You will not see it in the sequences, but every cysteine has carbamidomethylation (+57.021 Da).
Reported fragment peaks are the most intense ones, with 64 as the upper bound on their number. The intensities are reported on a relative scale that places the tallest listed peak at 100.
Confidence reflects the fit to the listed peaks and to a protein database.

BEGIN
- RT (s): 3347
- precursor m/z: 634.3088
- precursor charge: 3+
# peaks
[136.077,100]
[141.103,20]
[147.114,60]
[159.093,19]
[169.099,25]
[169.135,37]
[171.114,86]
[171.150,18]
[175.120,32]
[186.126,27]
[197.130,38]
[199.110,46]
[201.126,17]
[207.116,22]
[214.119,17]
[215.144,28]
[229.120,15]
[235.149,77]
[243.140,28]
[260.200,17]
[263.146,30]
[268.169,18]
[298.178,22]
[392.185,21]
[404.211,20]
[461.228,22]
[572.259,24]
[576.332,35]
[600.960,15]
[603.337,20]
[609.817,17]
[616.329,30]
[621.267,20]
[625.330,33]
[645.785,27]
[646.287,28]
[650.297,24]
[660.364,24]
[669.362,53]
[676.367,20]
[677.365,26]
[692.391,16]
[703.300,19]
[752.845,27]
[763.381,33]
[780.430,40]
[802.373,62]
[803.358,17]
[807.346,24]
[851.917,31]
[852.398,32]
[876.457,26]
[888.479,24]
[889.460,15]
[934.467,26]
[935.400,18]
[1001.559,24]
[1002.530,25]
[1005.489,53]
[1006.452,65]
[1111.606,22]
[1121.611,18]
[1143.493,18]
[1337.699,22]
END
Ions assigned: y1 (147.114), immonium W (159.093), a2 (171.114), b2 (199.110), b3 (298.178), y10^2 (645.785), y10^2 isotope (646.287), y11^2 (703.300), y13^2 (802.373), y7 (935.400), y9 (1143.493)
Sequence: TPVVVDFHAQWCGPCK, 0.90
Modifications: only the fixed ones | Formula: C85H125N23O23S2 | Calculated monoisotopic mass: 1899.8760 Da | Mass error: +15.0 ppm | Matched intensity: 21% | Backbone bonds with an ion: 7 of 15 | Protein match: Thioredoxin, mitochondrial (TXN2, Q99757) | Residues: 79-94 | Species: Homo sapiens

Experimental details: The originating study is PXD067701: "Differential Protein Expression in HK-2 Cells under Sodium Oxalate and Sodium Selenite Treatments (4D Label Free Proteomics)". The sample under study is from Homo sapiens. Sample conditions: strain: HK-2; material: cells. Proteolysis: trypsin. These are HCD spectra acquired on Q Exactive.